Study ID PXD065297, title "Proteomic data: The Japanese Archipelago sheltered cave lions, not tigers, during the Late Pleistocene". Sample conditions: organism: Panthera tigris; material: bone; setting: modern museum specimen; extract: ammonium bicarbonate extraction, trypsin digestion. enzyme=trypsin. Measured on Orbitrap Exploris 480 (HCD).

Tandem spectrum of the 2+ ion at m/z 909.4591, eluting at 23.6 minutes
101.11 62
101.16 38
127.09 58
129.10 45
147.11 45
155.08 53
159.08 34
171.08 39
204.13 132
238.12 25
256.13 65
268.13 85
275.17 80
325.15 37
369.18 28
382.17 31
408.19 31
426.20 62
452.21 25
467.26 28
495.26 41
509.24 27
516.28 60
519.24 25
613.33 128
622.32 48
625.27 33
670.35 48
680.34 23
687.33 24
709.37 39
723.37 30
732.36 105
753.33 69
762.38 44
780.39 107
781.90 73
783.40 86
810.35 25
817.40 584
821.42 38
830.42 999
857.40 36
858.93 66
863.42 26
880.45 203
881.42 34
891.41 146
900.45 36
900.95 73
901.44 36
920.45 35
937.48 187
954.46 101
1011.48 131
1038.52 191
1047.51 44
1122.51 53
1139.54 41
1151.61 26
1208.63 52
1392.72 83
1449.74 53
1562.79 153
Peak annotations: 830.42: y19++ | 880.45: y10+ | 1038.52: y12+ | 937.48: y11+ | 1562.79: y18+ | 204.13: y2+ | 613.33: y7+ | 780.39: b9+ | 783.40: y9+ | 268.13: int. GPP[Oxidation] | 1392.72: y16+ | 275.17: y3+ | 900.95: precursor-NH3++ | 781.90: y18++ | 858.93: y20++ | 256.13: b3+ | 426.20: b5+ | 516.28: y6+ | 127.09: int. GP-CO | 1449.74: y17+ | 155.08: int. GP | 1208.63: y14+ | 670.35: y8+ | 129.10: y1-H2O+ | 147.11: y1+ | 762.38: b9-H2O+ | 171.08: int. P[Oxidation]G | 821.42: y19-H2O++ | 325.15: int. GPP[Oxidation]G | 900.45: precursor-H2O++ | 920.45: b11-H2O+ | 159.08: b2+ | 408.19: b5-H2O+ | 369.18: b4+ | 509.24: int. PP[Oxidation]GPSG | 863.42: b10-H2O+ | 1151.61: y13+ | 238.12: b3-H2O+ | 452.21: int. PP[Oxidation]GPS
Best hit: TGPP[Oxidation]GPSGITGPP[Oxidation]GPP[Oxidation]GAAGK 75%; else something unlisted 25%